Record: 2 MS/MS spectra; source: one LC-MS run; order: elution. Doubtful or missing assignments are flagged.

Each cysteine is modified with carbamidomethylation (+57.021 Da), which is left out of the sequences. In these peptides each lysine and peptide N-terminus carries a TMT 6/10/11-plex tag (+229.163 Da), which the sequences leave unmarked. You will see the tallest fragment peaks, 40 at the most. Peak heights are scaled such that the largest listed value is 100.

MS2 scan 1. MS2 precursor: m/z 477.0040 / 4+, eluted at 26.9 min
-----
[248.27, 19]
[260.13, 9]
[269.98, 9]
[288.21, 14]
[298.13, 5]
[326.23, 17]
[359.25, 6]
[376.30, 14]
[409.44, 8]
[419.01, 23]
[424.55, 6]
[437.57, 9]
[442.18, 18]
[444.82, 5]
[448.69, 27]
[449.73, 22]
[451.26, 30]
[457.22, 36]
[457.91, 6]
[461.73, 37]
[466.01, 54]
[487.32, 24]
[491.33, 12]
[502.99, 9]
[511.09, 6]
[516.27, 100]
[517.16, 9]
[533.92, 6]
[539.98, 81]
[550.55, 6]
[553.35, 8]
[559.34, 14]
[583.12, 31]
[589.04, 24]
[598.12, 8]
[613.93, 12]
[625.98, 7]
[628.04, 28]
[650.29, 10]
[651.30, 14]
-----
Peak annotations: nothing assigned
Plausible peptides: no peptide assigned
Observed mass: 1903.987 Da

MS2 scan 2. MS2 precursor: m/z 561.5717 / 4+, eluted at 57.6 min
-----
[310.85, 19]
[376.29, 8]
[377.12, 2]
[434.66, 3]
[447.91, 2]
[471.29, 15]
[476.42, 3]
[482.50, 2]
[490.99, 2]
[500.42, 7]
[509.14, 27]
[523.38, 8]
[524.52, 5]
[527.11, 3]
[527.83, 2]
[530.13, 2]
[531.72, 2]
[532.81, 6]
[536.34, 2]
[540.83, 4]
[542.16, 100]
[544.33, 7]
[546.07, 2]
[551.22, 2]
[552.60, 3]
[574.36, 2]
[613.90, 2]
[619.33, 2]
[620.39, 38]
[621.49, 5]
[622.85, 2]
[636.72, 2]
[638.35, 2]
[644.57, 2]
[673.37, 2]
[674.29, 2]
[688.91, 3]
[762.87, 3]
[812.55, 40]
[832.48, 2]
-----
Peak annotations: 310.85: b3++, 376.29: y1, 377.12: y1 isotope, 471.29: y10+++, 509.14: b7++ or y11+++, 542.16: y12+++, 574.36: b8++, 620.39: b3, 621.49: b3 isotope, 812.55: y12++
Plausible peptides: {"VYQVLAIMDFNSTRK": "75%"}
Observed mass: 2242.258 Da

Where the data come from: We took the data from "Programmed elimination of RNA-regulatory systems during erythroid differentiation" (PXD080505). Species in the dataset: Homo sapiens and Mus musculus. Conditions of this sample: material: sorted blood reticulocytes; method: TMT multiplexed, SPS-MS3 with FAIMS; fraction: BPRP fraction 09. Proteolysis: trypsin. Fragmentation by CID. Fragments were measured at unit resolution, so match them within 0.5 m/z.